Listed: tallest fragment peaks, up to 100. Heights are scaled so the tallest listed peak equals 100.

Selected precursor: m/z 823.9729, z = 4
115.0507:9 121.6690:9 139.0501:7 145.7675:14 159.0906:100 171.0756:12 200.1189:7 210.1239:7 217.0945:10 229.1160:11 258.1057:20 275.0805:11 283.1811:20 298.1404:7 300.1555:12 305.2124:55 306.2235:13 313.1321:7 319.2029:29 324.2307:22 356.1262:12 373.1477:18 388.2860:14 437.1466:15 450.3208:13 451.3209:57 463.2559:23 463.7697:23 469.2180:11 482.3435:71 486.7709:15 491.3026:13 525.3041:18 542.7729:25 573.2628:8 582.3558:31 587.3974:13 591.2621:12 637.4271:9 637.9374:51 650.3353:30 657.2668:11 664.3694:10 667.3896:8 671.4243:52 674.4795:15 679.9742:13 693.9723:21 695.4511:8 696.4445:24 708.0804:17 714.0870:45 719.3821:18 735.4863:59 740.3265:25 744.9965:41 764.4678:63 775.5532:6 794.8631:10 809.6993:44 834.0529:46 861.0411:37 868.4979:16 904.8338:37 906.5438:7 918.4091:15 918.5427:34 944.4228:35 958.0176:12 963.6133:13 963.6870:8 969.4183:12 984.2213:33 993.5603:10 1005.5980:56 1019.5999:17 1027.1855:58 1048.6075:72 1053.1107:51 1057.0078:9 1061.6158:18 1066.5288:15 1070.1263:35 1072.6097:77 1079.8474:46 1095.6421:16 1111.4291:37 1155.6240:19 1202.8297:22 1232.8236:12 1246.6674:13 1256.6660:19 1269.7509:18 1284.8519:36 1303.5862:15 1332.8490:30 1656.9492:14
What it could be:
- [+304.2071]-LLK[+304.2071]PGGVLTYC[+57.0215]NLTSWGELMK[+304.2071], 0.90
Monoisotopic mass: 3291.8545 Da | Precursor mass error: +2.4 ppm | Explained intensity: 21% | Cleavages seen: 8 of 20 | Organism: Homo sapiens | Observed mass: 3291.862 Da | Order taken from the database: L1-K3, P4-V7, T9-L13, S15-E18
Explained peaks: [(159.0906, "imm W"), (305.2124, "tag ion"), (451.3209, "y1"), (482.3435, "b3 2+"), (582.3558, "y2"), (637.4271, "b7 2+"), (693.9723, "b8 2+"), (695.4511, "y3"), (735.4863, "b9-H2O 2+"), (963.6870, "b3"), (1019.5999, "b13 2+"), (1061.6158, "b14-NH3 2+"), (1070.1263, "b14 2+")]

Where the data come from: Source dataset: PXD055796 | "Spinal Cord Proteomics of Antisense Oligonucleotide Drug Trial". The sample was prepared from Homo sapiens. Sample conditions: run type: fraction series; material: spinal cord tissue; extract: high-pH reversed-phase peptide fraction; fraction: 58. Proteins were proteolysed with trypsin. Precursors were fragmented using HCD; instrument: Orbitrap Astral.